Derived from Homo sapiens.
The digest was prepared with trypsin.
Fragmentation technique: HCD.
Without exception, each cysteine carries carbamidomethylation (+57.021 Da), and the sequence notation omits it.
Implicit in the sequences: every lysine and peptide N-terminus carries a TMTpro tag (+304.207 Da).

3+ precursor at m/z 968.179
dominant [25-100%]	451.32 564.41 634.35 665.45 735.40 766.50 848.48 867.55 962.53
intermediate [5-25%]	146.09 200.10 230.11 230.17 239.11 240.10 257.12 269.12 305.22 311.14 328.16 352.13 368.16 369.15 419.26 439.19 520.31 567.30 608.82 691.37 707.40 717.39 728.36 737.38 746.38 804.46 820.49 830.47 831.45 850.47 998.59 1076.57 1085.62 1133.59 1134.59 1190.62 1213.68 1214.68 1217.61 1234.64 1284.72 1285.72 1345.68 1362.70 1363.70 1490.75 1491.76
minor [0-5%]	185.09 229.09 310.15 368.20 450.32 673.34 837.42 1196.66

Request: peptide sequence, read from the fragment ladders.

Converting the precursor at m/z 968.179 (3+) to neutral mass gives 2901.515 Da.

y-ion ladder, read starting at the C-terminus, from H2O plus a proton (19.018):
y1 451.32: +432.30 = K(+304.21)
y2 564.41: +113.09 = L/I
y3 665.45: +101.04 = T
y4 766.50: +101.05 = T
y5 867.55: +101.05 = T
y6 998.59: +131.04 = M
y7 1085.62: +87.03 = S
y8 1213.68: +128.06 = Q
y9 1284.72: +71.04 = A
From: last y ion; to: whole peptide (MH+); difference: 1617.80 = a gap, not read here

With a proton (1.007) as the starting point, the b ladder from the N-terminus reads:
b1 419.26: +418.25 = N with the terminal +304.21
b2 520.31: +101.05 = T
b3 634.35: +114.04 = N
b4 735.40: +101.05 = T
b5 848.48: +113.08 = L/I
b6 962.53: +114.05 = N
b7 1076.57: +114.04 = N
b8 1133.59: +57.02 = G
b9 1234.64: +101.05 = T
b10 1362.70: +128.06 = Q
b11 1490.75: +128.05 = Q

Joining the ladders at b 1490.75 and y 1284.72: 128.06 = Q

For the matched peptide, NTNTINNGTQQQAQSMTTTIK, the calculated mass is 2901.511 Da. Note that the steps do not separate L from I.

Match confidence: secure
Marked peaks: 451.32 is y1 +K; 564.41 is y2 +I; 665.45 is y3 +T; 766.50 is y4 +T; 867.55 is y5 +T; 998.59 is y6 +M; 1085.62 is y7 +S; 1213.68 is y8 +Q; 1284.72 is y9 +A; 419.26 is b1 +N; 520.31 is b2 +T; 634.35 is b3 +N; 735.40 is b4 +T; 848.48 is b5 +I; 962.53 is b6 +N; 1076.57 is b7 +N; 1133.59 is b8 +G; 1234.64 is b9 +T; 1362.70 is b10 +Q; 1490.75 is b11 +Q; 1196.66 is y8-NH3; 717.39 is b4-H2O; 830.47 is b5-H2O; 831.45 is b5-NH3; 1217.61 is b9-NH3; 1345.68 is b10-NH3; 707.40 is a4; 820.49 is a5; 200.10 is QA internal; 229.09 is NN internal; 230.11 is TQ internal; 257.12 is QQ internal; 328.16 is QQA internal; 305.22 is whole tag; 1134.59 is b8 iso1; 1214.68 is y8 iso1; 1285.72 is y9 iso1; 1363.70 is b10 iso1; 1491.76 is b11 iso1